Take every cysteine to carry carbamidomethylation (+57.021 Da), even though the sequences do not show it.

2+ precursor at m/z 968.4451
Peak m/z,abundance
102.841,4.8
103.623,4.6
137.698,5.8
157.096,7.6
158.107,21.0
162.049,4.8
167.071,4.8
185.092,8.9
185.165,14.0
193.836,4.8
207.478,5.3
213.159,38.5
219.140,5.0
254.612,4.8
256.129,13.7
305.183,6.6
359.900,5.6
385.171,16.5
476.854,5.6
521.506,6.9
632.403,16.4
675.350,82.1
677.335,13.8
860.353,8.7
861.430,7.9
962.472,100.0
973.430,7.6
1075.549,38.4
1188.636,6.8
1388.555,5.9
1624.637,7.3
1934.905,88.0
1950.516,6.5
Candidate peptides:
1. VIVDGSDMEEWPCIASK (prob. 90%)
Modifications: only the fixed ones | Precursor error: +0.1 ppm | Intensity explained: 26% | Backbone bonds with an ion: 4 of 16 | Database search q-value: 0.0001 | Organism: Homo sapiens | Residues the ladder does not order: V1-I2, V3-E10, P12-I14, A15-K17
Fragment annotation:
  305.183 y3
  675.350 y6
  861.430 y7
  213.159 b2
  185.165 a2

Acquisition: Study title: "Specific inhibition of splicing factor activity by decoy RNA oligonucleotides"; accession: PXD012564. Organism: Homo sapiens. Experimental condition: strain: HEK293; material: nuclear extract; extract: biotinylated RNA oligonucleotide pull-down. Proteolysis was carried out with trypsin. The measurements were made on Q Exactive. Fragment m/z values are singly charged equivalents where a charge could be assigned, and as recorded otherwise.